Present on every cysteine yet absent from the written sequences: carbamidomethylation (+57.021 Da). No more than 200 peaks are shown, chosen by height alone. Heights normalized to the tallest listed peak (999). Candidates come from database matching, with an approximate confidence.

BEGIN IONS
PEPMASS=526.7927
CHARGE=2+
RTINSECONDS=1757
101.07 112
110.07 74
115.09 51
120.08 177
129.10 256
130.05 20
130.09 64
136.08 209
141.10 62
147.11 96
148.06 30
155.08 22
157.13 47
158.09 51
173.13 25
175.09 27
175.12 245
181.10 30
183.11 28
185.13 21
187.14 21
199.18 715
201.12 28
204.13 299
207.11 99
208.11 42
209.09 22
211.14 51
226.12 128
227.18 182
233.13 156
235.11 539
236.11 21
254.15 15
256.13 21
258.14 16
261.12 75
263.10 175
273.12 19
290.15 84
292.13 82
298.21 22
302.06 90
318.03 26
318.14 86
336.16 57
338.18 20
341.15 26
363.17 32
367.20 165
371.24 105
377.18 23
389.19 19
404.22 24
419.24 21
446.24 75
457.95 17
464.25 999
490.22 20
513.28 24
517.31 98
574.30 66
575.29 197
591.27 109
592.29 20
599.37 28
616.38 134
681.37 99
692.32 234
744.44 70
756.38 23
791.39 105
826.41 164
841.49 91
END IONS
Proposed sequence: IIAYQPYGK (prob. 99%)
Elemental formula: C51H77N11O13
Calculated monoisotopic mass: 1051.5702 Da
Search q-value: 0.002
Measured neutral mass: 1051.571 Da
Order taken from the database: Y4-Q5
Labelled peaks: y_1 (147.11), y_2 (204.13), y_3 (367.20), y_4 (464.25), y_7 (826.41), b_2 (227.18), b_3 (298.21), y_1-H2O (129.10), y_1-NH3 (130.09), y_5-NH3 (575.29), a_2 (199.18), int. IA-CO (157.13), int. IA (185.13), int. AY-CO (207.11), int. QP (226.12), int. PY-CO (233.13), int. AY (235.11), int. PY (261.12), int. YQ (292.13), int. PYG (318.14), int. AYQ (363.17), Imm-Q (101.07), Imm-Y (136.08), int. AY isotope (236.11)

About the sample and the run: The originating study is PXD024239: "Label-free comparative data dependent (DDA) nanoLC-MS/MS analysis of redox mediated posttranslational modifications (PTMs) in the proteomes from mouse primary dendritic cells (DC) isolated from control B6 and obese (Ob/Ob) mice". The sample originates from Mus musculus. Enzymatic digestion was performed using trypsin. Analysis was carried out on Q Exactive HF.